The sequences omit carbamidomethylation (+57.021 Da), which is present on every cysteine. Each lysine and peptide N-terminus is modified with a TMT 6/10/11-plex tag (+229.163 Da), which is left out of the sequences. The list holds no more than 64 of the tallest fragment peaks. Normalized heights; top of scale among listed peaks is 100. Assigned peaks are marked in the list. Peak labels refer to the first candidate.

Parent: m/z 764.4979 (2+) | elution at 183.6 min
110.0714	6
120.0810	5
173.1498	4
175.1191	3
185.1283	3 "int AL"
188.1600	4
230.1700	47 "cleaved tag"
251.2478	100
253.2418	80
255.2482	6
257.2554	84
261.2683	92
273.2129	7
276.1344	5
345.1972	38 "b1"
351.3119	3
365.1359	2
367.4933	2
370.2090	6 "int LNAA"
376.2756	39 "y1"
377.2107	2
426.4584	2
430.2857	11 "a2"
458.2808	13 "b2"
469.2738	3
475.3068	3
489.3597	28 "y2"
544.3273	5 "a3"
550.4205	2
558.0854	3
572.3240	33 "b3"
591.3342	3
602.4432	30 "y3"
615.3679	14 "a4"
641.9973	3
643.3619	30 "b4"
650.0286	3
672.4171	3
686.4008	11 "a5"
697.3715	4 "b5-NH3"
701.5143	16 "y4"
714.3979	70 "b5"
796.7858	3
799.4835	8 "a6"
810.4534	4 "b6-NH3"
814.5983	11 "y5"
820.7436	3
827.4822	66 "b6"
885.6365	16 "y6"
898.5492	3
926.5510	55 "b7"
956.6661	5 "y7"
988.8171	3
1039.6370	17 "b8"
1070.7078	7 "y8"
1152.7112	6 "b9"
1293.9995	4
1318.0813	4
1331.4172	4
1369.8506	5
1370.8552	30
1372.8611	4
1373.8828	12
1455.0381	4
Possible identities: {"DLNAALVLLK": 0.99}
Modifications: only the fixed ones; From protein: Spectrin beta (MGAL_10B018928, A0A8B6F9T9); Location: 682-691; Observed mass: 1526.981 Da; Residues whose order the peaks leave open: none

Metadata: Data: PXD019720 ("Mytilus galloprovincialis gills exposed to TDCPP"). The analysed material came from Mytilus galloprovincialis. Recorded for this sample: run type: fraction series; material: gills; mixed conditions: control, solvent control (acetone) and TDCPP 10 µg/L at 7 and 28 days; extract: high pH reversed-phase peptide fraction; fraction: fraction 7. The protease here was trypsin. MS used: LTQ Orbitrap Elite.